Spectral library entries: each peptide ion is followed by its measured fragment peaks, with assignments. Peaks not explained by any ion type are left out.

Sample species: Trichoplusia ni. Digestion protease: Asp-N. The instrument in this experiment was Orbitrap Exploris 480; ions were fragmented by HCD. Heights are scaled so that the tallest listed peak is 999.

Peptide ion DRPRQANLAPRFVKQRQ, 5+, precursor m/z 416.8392
[120.081]=151 <immonium F>
[263.149]=91 <b4^2>
[272.137]=75 <b2>
[286.154]=76 <y2-NH3>
[362.701]=90 <b6^2>
[393.833]=153 <y16^5>
[394.033]=72 <y16^5 isotope>
[413.434]=179 <precursor-NH3^5>
[413.635]=223 <precursor-NH3^5 isotope>
[413.835]=90 <precursor-NH3^5 2nd isotope>
[414.209]=110 <y3-NH3>
[419.717]=999 <b7^2>
[425.907]=173 <b11^3>
[426.240]=206 <b11^3 isotope>
[431.237]=261 <y3>
[474.929]=118 <b12^3>
[476.260]=573 <b8^2>
[507.952]=132 <b13^3>
[521.302]=370 <y8-NH3^2>
[529.815]=830 <y8^2>
[550.652]=87 <b14^3>
[565.334]=158 <y9^2>
[628.394]=123 <int. PRFVK>
Posterior probability: 99%

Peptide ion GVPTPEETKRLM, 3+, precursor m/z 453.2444
[129.102]=999 <a2>
[157.098]=115 <b2>
[171.113]=311 <int. PT-CO>
[181.098]=35 <int. PT-H2O>
[199.107]=331 <int. PT>
[227.103]=120 <int. PE>
[356.145]=65 <int. PEE>
[401.215]=81 <y10^3>
[419.246]=61 <y3>
[444.735]=54 <y7-H2O^2>
[493.263]=57 <y8-H2O^2>
[493.757]=39 <y8-NH3^2>
[502.266]=918 <y8^2>
[543.786]=52 <y9-H2O^2>
[547.341]=46 <y4>
[552.791]=232 <y9^2>
[648.388]=111 <y5>
[777.428]=201 <y6>
[906.475]=179 <y7>
[1003.527]=258 <y8>
Posterior probability: 99%